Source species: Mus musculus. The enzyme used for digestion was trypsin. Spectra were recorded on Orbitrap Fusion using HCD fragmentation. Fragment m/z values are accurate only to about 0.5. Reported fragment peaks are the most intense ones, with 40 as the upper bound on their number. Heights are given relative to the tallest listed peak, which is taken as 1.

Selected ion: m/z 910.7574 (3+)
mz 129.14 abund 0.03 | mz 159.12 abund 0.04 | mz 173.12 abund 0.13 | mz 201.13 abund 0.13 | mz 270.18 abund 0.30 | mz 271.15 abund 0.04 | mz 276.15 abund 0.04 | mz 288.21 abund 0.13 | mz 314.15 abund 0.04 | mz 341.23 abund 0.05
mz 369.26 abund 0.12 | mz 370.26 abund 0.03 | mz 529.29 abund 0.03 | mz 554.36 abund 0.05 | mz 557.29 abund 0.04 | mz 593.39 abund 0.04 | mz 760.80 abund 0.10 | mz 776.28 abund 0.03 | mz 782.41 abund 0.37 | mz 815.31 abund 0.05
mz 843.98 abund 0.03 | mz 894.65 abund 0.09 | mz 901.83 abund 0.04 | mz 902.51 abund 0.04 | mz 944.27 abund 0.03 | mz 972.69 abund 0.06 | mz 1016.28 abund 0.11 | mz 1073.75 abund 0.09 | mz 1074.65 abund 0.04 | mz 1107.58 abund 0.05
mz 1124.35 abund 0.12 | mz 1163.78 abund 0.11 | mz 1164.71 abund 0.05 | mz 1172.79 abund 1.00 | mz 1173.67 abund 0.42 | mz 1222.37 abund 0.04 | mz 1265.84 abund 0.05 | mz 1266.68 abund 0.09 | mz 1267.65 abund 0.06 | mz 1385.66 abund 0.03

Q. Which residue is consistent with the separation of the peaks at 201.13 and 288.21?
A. With a residue mass of 87.03, serine (S) matches the gap of 87.08.

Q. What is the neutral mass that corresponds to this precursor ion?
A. Evaluating 3 × (m/z − 1.00728) gives 2729.250 Da.

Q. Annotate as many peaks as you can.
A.
276.15: y2
593.39: y5
1107.58: y9
554.36: y9(2+)
1385.66: y11
843.98: y14(2+)
894.65: y15(2+)
944.27: y16(2+)
972.69: y17(2+)
1016.28: y18(2+)
1073.75: y19(2+)
1124.35: y20(2+)
1172.79: y21(2+)
782.41: y21(3+)
815.31: y22(3+)
1265.84: y23(2+)
201.13: b2
288.21: b3
270.18: b3-18
369.26: b4-18
173.12: a2
1163.78: b22(2+) or y21-18(2+)
370.26: b4-18 iso1

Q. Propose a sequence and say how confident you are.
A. SLSVPTDSGVTSVDYDEEQKTSETR
Probability: 0.99
Competing matches: none found

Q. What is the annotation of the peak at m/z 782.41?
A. Peak at m/z 782.41, assigned y21(3+): the last 21 residues (PTDSGVTSVDYDEEQKTSETR), charge 3+.